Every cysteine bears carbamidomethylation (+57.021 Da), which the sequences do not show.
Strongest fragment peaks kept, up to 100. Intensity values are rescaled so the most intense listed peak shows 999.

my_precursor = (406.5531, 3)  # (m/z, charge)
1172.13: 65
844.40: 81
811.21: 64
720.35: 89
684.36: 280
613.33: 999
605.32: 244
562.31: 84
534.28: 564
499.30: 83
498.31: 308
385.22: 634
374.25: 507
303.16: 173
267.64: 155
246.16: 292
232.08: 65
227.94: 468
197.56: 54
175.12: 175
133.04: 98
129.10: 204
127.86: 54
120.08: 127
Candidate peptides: {"RLDLDACKAR": 0.99}
Elemental formula: C49H88N18O16S
Precursor mass error: +2.3 ppm
Intensity explained: 75%
Bond coverage: 7 of 9
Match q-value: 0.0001
Measured neutral mass: 1216.637 Da
Fragment assignments: {"Imm-C(cam)": 133.04, "y1": 175.12, "int. AC": 232.08, "y2": 246.16, "y4(2+)": 267.64, "y5(2+)": 303.16, "y3": 374.25, "b3": 385.22, "b4": 498.31, "y4": 534.28, "y5": 605.32, "b5": 613.33, "y6": 720.35, "b7": 844.40}

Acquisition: Species in the dataset: Mus musculus and Heterocephalus glaber. Recorded for this sample: extract: in-gel tryptic digest. Digestion enzyme: trypsin. The fragmentation method was HCD, and the measurements were made on Orbitrap Exploris 480.